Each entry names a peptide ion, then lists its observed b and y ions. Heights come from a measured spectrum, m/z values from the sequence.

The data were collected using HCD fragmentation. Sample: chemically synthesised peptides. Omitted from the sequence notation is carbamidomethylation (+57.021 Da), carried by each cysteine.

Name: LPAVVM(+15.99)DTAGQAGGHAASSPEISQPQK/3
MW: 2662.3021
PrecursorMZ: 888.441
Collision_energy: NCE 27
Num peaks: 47
147.113 7 y1
211.144 32 b2
282.181 54 b3
372.224 100 y3
381.250 57 b4
480.318 31 b5
500.283 5 y4
586.301 4 y11^2
587.315 19 y5
627.353 11 b6
690.349 18 y13^2
700.399 11 y6
711.346 39 b15^2
718.860 4 y14^2
742.380 9 b7
746.864 42 b16^2
747.371 38 y15^2
782.383 28 b17^2
782.889 38 y16^2
825.899 7 b18^2
843.428 6 b8
869.415 11 b19^2
875.429 22 y18^2
910.948 16 y19^2
914.465 7 b9
926.494 38 y8
961.472 25 y20^2
982.463 14 b21^2
1013.526 20 y9
1018.985 38 y21^2
1039.005 9 b22^2
1092.503 79 y22^2
1099.545 6 b11
1100.558 36 y10
1142.037 79 y23^2
1146.550 12 b24^2
1170.582 6 b12
1171.595 45 y11
1191.571 26 y24^2
1195.076 9 b25^2
1227.090 31 y25^2
1227.604 41 b13
1242.632 31 y12
1275.616 7 y26^2
1379.691 4 y13
1493.734 7 y15
1564.771 5 y16

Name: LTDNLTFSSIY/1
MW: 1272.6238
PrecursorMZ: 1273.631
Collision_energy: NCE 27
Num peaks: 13
215.139 11 b2
295.165 5 y2
330.166 7 b3
444.209 97 b4
469.229 7 y4
557.293 100 b5
616.298 10 y5
658.341 73 b6
717.345 14 y6
805.409 88 b7
892.441 55 b8
979.473 37 b9
1092.557 27 b10

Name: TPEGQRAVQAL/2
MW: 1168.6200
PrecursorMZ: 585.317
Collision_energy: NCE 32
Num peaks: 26
132.102 46 y1
199.108 60 b2
203.139 52 y2
328.150 19 b3
331.198 16 y3
335.169 5 b6^2
370.688 18 b7^2
385.172 2 b4
420.222 32 b8^2
430.266 2 y4
484.251 100 b9^2
486.267 1 y9^2
501.303 1 y5
513.230 3 b5
519.770 36 b10^2
534.793 89 y10^2
657.404 9 y6
669.331 7 b6
740.369 12 b7
785.463 7 y7
839.437 45 b8
842.484 53 y8
967.496 28 b9
971.527 50 y9
1038.533 9 b10
1068.580 10 y10

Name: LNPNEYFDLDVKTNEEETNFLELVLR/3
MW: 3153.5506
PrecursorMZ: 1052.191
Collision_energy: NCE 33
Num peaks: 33
175.119 57 y1
228.134 71 b2
288.203 42 y2
325.187 5 b3
387.271 40 y3
500.355 79 y4
568.273 9 b5
629.398 81 y5
731.336 14 b6
742.482 97 y6
889.551 77 y7
917.981 54 y15^2
967.515 34 y16^2
1003.594 67 y8
1025.029 14 y17^2
1076.490 6 b18^2
1081.571 18 y18^2
1104.641 100 y9
1139.084 12 y19^2
1212.618 22 y20^2
1233.684 71 y10
1294.150 13 y21^2
1320.611 4 b11
1358.671 7 y22^2
1362.726 65 y11
1415.693 7 y23^2
1464.219 14 y24^2
1491.769 33 y12
1605.812 46 y13
1663.796 5 b14
1706.859 75 y14
1834.954 32 y15
1934.023 8 y16

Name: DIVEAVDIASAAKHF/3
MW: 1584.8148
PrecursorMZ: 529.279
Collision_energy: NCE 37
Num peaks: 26
166.086 17 y1
229.118 100 b2
303.145 50 y2
328.187 9 b3
330.677 2 y6^2
366.195 3 y7^2
422.737 3 y8^2
431.240 9 y3
457.229 3 b4
480.251 7 y9^2
502.277 9 y4
528.266 5 b5
529.785 6 y10^2
565.304 7 y11^2
573.314 7 y5
627.335 2 b6
629.825 3 y12^2
642.346 2 b13^2
660.346 23 y6
679.359 1 y13^2
731.383 33 y7
844.468 11 y8
926.483 2 b9
959.495 23 y9
1058.563 4 y10
1129.600 6 y11

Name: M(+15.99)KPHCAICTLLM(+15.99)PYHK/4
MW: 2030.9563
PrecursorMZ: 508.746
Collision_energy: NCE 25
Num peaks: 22
147.113 6 y1
272.648 2 y4^2
284.172 3 y2
335.644 2 b5^2
338.815 2 b8^3
346.165 3 y5^2
402.707 9 y6^2
410.193 2 b10^3
427.704 7 b7^2
496.899 7 b12^3
507.720 11 b8^2
508.245 100 y12^3
510.249 2 b4
544.288 38 y4
558.243 44 b9^2
586.283 3 y14^3
589.788 3 y9^2
614.785 45 b10^2
671.327 26 b11^2
691.323 22 y5
744.845 3 b12^2
804.407 20 y6

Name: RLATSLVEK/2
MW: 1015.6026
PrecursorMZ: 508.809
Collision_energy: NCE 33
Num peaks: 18
147.113 41 y1
270.192 1 b2
276.155 36 y2
321.700 2 b6^2
341.230 1 b3
371.235 1 b7^2
375.224 11 y3
435.756 1 b8^2
442.277 2 b4
488.308 1 y4
529.309 30 b5
575.340 1 y5
642.393 100 b6
676.388 1 y6
741.462 79 b7
747.425 2 y7
860.509 3 y8
870.504 60 b8

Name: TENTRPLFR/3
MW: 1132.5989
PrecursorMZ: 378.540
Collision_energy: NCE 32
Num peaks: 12
175.119 38 y1
231.098 8 b2
266.666 6 y4^2
301.648 1 b5^2
322.187 8 y2
344.716 5 y5^2
345.140 1 b3
395.240 17 y6^2
435.271 3 y3
452.262 100 y7^2
516.783 74 y8^2
532.324 51 y4

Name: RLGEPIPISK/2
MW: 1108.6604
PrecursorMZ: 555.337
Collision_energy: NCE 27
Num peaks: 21
147.113 19 y1
234.145 77 y2
270.192 1 b2
277.158 2 b5^2
327.214 1 b3
333.700 6 b6^2
347.229 2 y3
382.227 22 b7^2
438.769 3 b8^2
444.282 73 y4
456.257 15 b4
482.285 4 b9^2
553.309 4 b5
557.366 1 y5
654.419 6 y6
666.393 100 b6
763.446 1 b7
840.483 1 y8
876.530 38 b8
953.567 1 y9
963.562 14 b9

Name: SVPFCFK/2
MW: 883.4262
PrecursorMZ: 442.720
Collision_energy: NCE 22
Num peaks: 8
147.113 1 y1
187.108 14 b2
294.181 1 y2
349.670 100 y5^2
399.204 1 y6^2
454.212 2 y3
601.280 3 y4
698.333 52 y5

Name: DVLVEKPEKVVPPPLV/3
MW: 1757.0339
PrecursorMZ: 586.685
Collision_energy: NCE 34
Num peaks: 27
118.086 43 y1
215.103 100 b2
231.170 8 y2
328.187 53 b3
328.223 9 y3
425.276 17 y4
427.255 17 b4
489.305 1 y9^2
522.329 27 y5
537.832 1 y10^2
556.298 6 b5
601.879 1 y11^2
618.864 11 b11^2
621.397 1 y6
666.400 6 y12^2
667.390 21 b12^2
684.393 1 b6
715.916 8 b13^2
715.935 8 y13^2
764.443 2 b14^2
772.477 3 y14^2
781.445 1 b7
820.985 2 b15^2
1038.583 1 b9
1074.656 2 y10
1137.651 1 b10
1236.720 3 b11

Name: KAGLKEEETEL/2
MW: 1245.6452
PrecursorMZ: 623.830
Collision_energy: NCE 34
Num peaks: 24
132.102 83 y1
200.139 36 b2
257.161 10 b3
261.145 23 y2
314.195 3 b6^2
362.192 21 y3
370.245 69 b4
378.716 9 b7^2
443.237 25 b8^2
491.235 2 y4
493.761 64 b9^2
498.340 43 b5
558.283 100 b10^2
620.277 3 y5
627.382 21 b6
749.320 2 y6
756.425 35 b7
877.415 13 y7
885.468 67 b8
986.515 59 b9
990.499 4 y8
1047.520 23 y9
1115.558 36 b10
1118.558 21 y10